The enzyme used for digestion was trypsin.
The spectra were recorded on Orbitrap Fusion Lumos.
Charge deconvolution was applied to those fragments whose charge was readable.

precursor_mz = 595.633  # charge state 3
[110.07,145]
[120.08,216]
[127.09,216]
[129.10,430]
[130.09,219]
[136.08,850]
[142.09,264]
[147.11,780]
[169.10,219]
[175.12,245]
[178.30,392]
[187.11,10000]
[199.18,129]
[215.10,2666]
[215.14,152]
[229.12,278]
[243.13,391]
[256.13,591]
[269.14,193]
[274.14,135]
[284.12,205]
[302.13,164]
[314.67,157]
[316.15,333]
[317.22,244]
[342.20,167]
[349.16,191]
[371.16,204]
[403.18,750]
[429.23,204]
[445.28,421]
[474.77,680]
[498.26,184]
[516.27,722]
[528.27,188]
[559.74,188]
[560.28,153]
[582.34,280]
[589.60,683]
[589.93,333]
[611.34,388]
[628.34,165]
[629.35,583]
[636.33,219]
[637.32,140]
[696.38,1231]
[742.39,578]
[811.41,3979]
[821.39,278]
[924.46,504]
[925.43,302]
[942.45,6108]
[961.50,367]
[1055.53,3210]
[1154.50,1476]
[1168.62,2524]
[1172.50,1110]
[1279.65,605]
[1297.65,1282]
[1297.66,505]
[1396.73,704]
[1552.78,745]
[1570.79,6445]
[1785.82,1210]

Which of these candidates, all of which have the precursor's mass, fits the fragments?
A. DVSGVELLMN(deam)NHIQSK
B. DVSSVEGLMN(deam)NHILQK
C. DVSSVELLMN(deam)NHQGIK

DVSSVELLMN(deam)NHQGIK, labeled C. The b and y ion matches total 5 for A, 8 for B and 16 for C.

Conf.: 0.95
Fragment annotation: [(110.07, "imm H"), (129.10, "y1-H2O"), (130.09, "y1-NH3"), (147.11, "y1"), (187.11, "a2"), (215.10, "b2"), (215.14, "int. EL-CO"), (229.12, "int. VE"), (243.13, "int. EL"), (274.14, "a3"), (284.12, "b3-H2O"), (302.13, "b3"), (316.15, "int. SVE"), (317.22, "y3"), (342.20, "int. VEL"), (371.16, "b4-H2O"), (403.18, "int. SSVE"), (429.23, "int. SVEL"), (445.28, "y4"), (528.27, "y9++"), (582.34, "y5"), (696.38, "y6"), (742.39, "y13++"), (811.41, "y7"), (942.45, "y8"), (1055.53, "y9"), (1168.62, "y10"), (1279.65, "y11-H2O"), (1297.65, "y11"), (1396.73, "y12"), (1552.78, "y14-H2O"), (1570.79, "y14")]